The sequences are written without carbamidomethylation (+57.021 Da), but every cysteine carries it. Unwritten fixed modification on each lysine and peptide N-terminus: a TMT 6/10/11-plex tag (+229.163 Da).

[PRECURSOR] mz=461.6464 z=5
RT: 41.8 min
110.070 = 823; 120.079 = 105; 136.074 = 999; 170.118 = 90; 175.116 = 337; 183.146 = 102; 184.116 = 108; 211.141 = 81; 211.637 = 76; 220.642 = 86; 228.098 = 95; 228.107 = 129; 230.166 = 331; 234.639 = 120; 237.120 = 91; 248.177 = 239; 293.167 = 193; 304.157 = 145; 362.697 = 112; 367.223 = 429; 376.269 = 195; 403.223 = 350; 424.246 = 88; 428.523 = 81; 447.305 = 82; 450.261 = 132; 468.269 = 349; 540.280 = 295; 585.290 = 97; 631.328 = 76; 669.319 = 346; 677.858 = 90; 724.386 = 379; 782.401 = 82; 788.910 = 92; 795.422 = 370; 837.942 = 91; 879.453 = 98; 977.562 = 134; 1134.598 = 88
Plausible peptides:
1. HTYPILREDAPLEHVER	0.99
Mods: only the fixed ones | Chemical formula: C100[13C]4H163N28[15N]O30 | Explained intensity: 70% | Protein match: Calsenilin (Kcnip3, Q9QXT8) | Taxon: Mus musculus | Order taken from the database: I5-D9
Ions assigned:
110.070 = 823 Imm-H; 120.079 = 105 n/a; 136.074 = 999 Imm-Y; 170.118 = 90 n/a; 175.116 = 337 y1+; 183.146 = 102 internal PI-CO; 184.116 = 108 b1++; 211.141 = 81 internal PI; 211.637 = 76 n/a; 220.642 = 86 n/a; 228.098 = 95 n/a; 228.107 = 129 n/a; 230.166 = 331 tag ion; 234.639 = 120 b2++; 237.120 = 91 n/a; 248.177 = 239 n/a; 293.167 = 193 n/a; 304.157 = 145 y2+; 362.697 = 112 n/a; 367.223 = 429 b1+; 376.269 = 195 n/a; 403.223 = 350 y3+; 424.246 = 88 n/a; 428.523 = 81 n/a; 447.305 = 82 n/a; 450.261 = 132 b2-H2O+; 468.269 = 349 b2+; 540.280 = 295 y4+; 585.290 = 97 n/a; 631.328 = 76 b3+; 669.319 = 346 y5+; 677.858 = 90 b9++; 724.386 = 379 internal PILRED; 782.401 = 82 y6+; 788.910 = 92 y13++; 795.422 = 370 n/a; 837.942 = 91 n/a; 879.453 = 98 y7+; 977.562 = 134 n/a; 1134.598 = 88 n/a

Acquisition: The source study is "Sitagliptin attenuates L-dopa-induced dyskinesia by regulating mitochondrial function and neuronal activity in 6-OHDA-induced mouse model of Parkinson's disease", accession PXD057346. The specimen is from Mus musculus. Experimental condition: run type: fraction series; material: striatum; mixed conditions: vehicle + L-dopa and sitagliptin + L-dopa; fraction: fraction 09. Enzyme used for proteolysis: trypsin. Instrument and fragmentation method: Orbitrap Exploris 240, HCD.